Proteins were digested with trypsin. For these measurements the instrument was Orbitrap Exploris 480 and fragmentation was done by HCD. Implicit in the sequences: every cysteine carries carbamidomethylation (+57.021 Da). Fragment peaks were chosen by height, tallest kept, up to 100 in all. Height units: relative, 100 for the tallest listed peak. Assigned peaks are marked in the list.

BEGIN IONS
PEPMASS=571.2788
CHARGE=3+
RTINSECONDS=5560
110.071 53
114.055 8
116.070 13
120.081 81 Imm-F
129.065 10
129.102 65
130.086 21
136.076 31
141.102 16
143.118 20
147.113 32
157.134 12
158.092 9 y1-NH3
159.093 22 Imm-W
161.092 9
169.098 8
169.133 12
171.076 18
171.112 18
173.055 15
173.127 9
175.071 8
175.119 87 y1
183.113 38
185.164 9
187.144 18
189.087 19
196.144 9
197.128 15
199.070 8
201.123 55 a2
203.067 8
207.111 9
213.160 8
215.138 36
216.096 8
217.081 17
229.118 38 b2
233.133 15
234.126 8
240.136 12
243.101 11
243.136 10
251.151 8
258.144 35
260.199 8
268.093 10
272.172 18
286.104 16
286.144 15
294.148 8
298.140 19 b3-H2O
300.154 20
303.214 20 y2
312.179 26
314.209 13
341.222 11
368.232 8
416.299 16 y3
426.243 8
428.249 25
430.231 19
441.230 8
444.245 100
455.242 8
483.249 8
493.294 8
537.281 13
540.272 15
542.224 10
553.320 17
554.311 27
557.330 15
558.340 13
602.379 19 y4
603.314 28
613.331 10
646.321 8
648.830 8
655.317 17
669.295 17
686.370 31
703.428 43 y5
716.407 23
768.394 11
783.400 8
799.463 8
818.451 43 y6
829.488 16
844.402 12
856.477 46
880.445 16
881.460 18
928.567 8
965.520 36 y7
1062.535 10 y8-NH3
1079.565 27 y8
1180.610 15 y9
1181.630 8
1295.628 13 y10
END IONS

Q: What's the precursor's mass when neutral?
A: 1710.815 Da, found by subtracting 1.00728 from the m/z and multiplying the difference by 3.

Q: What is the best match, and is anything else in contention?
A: LDSTDTNFDTWIKR - 0.99